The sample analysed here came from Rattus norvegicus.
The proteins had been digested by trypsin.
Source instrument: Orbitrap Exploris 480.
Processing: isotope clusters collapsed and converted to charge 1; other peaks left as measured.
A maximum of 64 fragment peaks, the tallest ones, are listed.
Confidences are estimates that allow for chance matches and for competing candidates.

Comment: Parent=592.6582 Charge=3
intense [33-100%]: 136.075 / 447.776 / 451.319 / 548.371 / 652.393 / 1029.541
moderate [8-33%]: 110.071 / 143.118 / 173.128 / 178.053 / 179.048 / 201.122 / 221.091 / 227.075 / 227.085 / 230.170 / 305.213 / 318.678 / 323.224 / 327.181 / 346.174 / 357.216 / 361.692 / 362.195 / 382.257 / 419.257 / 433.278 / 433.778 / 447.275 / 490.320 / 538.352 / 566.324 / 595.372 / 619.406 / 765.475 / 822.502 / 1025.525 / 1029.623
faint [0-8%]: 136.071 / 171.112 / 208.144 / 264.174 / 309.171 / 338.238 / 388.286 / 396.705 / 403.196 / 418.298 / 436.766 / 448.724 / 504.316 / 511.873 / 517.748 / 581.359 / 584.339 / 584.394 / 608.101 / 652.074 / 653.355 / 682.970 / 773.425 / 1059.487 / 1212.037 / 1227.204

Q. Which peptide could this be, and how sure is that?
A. [TMTpro]-NFSSC[Carbamidomethyl]SAVAPK[TMTpro]
Est. probability: 0.99

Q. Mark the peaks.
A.
y(1)	451.319
y(2)	548.371
y(3)	619.406
b(1)	419.257
b(2)	566.324
b(3)	653.355
cleaved tag	305.213

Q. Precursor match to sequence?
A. -0.3 ppm, based on a calculated m/z of 592.6584.

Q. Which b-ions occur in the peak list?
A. b1, b2 and b3.